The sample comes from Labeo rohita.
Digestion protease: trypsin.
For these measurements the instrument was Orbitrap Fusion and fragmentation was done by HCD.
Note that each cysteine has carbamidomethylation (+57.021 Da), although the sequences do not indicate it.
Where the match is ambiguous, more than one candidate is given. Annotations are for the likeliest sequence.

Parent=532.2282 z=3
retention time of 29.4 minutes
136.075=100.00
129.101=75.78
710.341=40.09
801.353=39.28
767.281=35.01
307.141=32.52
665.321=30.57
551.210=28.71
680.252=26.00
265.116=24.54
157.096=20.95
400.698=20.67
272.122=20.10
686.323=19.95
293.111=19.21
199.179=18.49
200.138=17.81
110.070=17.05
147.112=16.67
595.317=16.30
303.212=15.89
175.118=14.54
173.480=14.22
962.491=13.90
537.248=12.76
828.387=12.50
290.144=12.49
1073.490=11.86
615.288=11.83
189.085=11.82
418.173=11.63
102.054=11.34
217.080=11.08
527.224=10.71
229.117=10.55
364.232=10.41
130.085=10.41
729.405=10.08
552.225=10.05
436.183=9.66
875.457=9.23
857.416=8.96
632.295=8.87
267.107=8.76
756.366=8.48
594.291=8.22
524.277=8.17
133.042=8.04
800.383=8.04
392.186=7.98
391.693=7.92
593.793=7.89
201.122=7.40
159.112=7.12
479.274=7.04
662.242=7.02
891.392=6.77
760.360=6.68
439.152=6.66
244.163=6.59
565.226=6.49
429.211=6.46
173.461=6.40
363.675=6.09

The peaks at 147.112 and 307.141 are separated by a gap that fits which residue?
The gap comes to 160.029. The residue that fits is cysteine (C) with carbamidomethylation, residue mass 160.031.

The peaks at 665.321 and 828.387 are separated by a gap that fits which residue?
The difference is 163.066, which corresponds to tyrosine (Y), residue mass 163.063.

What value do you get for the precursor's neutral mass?
1593.663 Da, found by subtracting 1.00728 from the m/z and multiplying the difference by 3.

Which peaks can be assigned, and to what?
[(147.112, "y1"), (307.141, "y2"), (436.183, "y3"), (565.226, "y4"), (680.252, "y5"), (767.281, "y6"), (364.232, "b3"), (665.321, "b6"), (828.387, "b7"), (129.101, "y1-H2O"), (130.085, "y1-NH3"), (418.173, "y3-H2O"), (662.242, "y5-H2O"), (199.179, "a2"), (800.383, "a7"), (439.152, "internal HEDG"), (102.054, "immonium E"), (110.070, "immonium H"), (133.042, "immonium C(cam)"), (136.075, "immonium Y")]

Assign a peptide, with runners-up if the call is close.
1) IIHEDGYSDEECK - firm

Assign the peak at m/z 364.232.
The peak at m/z 364.232 belongs to b3, i.e. the first 3 residues (IIH), charge 1+.